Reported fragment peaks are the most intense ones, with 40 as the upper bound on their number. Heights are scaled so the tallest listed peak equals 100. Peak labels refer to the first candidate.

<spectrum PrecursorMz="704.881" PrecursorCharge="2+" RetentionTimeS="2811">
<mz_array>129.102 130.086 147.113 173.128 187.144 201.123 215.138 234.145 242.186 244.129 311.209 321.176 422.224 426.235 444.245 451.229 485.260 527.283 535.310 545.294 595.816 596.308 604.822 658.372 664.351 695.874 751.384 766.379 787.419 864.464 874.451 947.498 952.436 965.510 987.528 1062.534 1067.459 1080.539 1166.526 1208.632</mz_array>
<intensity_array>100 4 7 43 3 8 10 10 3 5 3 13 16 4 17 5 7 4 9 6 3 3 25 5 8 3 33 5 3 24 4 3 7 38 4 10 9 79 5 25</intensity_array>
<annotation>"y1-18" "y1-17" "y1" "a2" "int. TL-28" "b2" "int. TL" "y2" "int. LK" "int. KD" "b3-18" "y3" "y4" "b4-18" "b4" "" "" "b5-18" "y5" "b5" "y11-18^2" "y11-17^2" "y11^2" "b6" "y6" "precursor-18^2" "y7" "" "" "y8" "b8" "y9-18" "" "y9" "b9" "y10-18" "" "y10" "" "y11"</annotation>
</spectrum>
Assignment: SLKDTLSELTSSK
Probability: 99%
Lower-ranked matches: none close
Modifications: none | Chemical formula: C59H105N15O24 | Explained intensity: 93% | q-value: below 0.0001 | Measured neutral mass: 1407.747 Da | Specificity: one end was not made by the enzyme

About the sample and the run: Source species: Sordaria macrospora. Sample details: strain: R19027 (wild type); genotype: wild type; genome: PRJNA391581; material: mycelium; time: 7 days; medium: BMM liquid medium; method: trypsin digestion, pH 8. The proteins had been digested by trypsin.